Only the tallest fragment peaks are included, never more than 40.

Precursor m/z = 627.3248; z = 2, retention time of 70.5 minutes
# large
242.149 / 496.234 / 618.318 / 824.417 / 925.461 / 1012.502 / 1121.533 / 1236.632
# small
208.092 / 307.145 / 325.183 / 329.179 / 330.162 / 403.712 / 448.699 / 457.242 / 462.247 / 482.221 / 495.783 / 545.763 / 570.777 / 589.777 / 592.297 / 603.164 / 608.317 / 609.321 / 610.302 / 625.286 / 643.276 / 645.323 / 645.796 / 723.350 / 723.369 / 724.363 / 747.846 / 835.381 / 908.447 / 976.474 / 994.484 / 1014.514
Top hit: LQSTTNLDFSK
Chance of being right: 99%
Elemental formula: C54H88N14O20 | Calculated mass: 1252.6299 Da | Error: +4.1 ppm | Share of listed intensity explained: 56% | Bond coverage: 7 of 10 | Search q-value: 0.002
Identified fragments:
1012.502: y9
618.318: prec-H2O++
925.461: y8
242.149: b2
824.417: y7
496.234: y4
994.484: y9-H2O
609.321: y5
908.447: y8-NH3
403.712: y7-H2O++
329.179: b3
645.323: b6
592.297: y5-NH3
723.369: y6
570.777: y10++

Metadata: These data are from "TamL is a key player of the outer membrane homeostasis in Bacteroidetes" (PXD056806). organism=Flavobacterium johnsoniae. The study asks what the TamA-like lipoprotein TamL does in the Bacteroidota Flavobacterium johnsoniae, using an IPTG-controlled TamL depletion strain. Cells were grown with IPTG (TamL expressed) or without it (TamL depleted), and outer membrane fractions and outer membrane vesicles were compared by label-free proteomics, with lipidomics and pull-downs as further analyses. Recorded for this sample: medium: CYE medium. Proteolysis was carried out with trypsin. Tandem mass spectra were obtained on timsTOF Pro.